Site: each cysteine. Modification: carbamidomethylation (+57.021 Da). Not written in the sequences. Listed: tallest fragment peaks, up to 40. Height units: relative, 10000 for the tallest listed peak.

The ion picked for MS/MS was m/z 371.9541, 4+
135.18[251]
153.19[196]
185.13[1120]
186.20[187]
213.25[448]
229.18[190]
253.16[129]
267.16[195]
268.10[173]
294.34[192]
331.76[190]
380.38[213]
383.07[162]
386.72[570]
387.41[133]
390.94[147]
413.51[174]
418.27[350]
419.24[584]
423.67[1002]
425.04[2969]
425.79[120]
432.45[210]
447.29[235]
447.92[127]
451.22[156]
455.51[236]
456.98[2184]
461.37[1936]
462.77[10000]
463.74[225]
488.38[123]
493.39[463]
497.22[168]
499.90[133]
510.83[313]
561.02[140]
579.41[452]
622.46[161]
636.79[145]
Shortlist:
1) VLDHFNHEINIK(+6.02) - very strong
PTMs: a heavy SILAC label on K12
Explained intensity: 75%
Bond coverage: 6 of 11
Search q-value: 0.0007
Precursor neutral mass: 1483.787 Da
Order not shown by the fragments: F5-H7, I9-K12
Fragment assignments:
ion	m/z
y1-H2O	135.18
a2	185.13
b2	213.25
y9^3+	386.72
b7-H2O^2+ or b7-NH3^2+	423.67
y10^3+	425.04
b7^2+	432.45
b4-H2O	447.29
y11-H2O^3+ or y11-NH3^3+	456.98
y11^3+	462.77
y4	493.39
y8^2+	510.83
y9^2+	579.41

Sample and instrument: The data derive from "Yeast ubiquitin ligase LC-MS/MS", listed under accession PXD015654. The sample comes from Saccharomyces cerevisiae. Conditions of this sample: material: cells; medium: synthetic complete medium (SILAC light/heavy); time: early logarithmic phase. The peptides result from digestion with trypsin. Instrument: LTQ Orbitrap Velos (fragmentation by CID). Low-resolution MS/MS; allow 0.5 m/z on fragment masses.